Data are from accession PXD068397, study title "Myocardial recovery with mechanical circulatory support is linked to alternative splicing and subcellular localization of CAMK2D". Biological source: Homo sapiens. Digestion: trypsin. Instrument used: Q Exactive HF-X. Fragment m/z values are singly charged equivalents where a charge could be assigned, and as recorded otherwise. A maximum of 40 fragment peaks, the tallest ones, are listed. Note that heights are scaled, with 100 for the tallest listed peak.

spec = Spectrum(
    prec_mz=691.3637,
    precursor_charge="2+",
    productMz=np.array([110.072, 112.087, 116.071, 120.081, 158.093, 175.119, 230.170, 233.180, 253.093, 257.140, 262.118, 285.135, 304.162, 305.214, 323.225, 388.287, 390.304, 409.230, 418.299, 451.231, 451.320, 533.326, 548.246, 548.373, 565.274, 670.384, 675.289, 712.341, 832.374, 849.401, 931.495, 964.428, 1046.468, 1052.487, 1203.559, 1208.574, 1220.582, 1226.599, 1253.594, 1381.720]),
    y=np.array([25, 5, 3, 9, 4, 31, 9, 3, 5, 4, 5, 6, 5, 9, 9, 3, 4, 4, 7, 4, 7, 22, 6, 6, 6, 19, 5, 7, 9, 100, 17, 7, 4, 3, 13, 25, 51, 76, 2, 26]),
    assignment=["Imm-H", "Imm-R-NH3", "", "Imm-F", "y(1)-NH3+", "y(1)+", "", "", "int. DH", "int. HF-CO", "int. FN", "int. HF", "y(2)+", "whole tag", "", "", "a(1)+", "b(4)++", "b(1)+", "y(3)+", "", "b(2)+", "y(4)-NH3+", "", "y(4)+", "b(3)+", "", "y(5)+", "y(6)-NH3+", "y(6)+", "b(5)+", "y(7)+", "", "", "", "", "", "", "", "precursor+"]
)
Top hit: [TMTpro]-LDHFNFER, firm, 99%
Formula: C57[13C]7H93N15[15N]2O17; Theoretical neutral mass: 1380.7111 Da; Precursor error: +1.3 ppm; Share of listed intensity explained: 61%; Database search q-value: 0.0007; Protein's organism: Homo sapiens; Observed mass: 1380.713 Da